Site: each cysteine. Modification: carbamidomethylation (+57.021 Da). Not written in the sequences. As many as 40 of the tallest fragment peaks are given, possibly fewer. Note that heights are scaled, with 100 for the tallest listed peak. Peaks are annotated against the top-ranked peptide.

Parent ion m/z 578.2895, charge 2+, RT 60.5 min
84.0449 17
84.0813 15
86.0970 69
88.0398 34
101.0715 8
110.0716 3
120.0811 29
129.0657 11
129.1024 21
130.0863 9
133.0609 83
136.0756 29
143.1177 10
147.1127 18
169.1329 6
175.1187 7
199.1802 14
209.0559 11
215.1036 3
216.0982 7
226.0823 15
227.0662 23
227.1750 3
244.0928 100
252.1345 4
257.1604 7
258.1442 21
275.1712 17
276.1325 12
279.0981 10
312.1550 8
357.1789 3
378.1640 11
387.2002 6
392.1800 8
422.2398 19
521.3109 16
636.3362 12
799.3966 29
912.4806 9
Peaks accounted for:
| m/z | ion |
|---|---|
| 147.1127 | y1 +K |
| 275.1712 | y2 +Q |
| 422.2398 | y3 +F |
| 521.3109 | y4 +V |
| 636.3362 | y5 +D |
| 799.3966 | y6 +Y |
| 912.4806 | y7 +I |
| 244.0928 | b2 +DQ |
| 357.1789 | b3 +I |
| 129.1024 | y1-18 |
| 130.0863 | y1-17 |
| 257.1604 | y2-18 |
| 258.1442 | y2-17 |
| 226.0823 | b2-18 |
| 227.0662 | b2-17 |
| 88.0398 | a1 |
| 216.0982 | a2 |
| 215.1036 | DV internal |
| 276.1325 | FQ internal |
| 279.0981 | YD internal |
| 378.1640 | YDV internal |
| 392.1800 | IYD internal |
| 84.0449 | immonium Q-17 |
| 84.0813 | immonium K-17 |
| 86.0970 | immonium L/I |
| 101.0715 | immonium Q |
| 120.0811 | immonium F |
| 136.0756 | immonium Y |
Candidate: DQIYDVFQK (very high, 99%)
Mods: none; Observed mass: 1154.564 Da

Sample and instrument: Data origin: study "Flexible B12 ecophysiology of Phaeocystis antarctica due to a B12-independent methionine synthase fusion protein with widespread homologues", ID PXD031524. The sample derives from Phaeocystis antarctica. Proteins were subjected to digestion with trypsin. These spectra were measured on Q Exactive.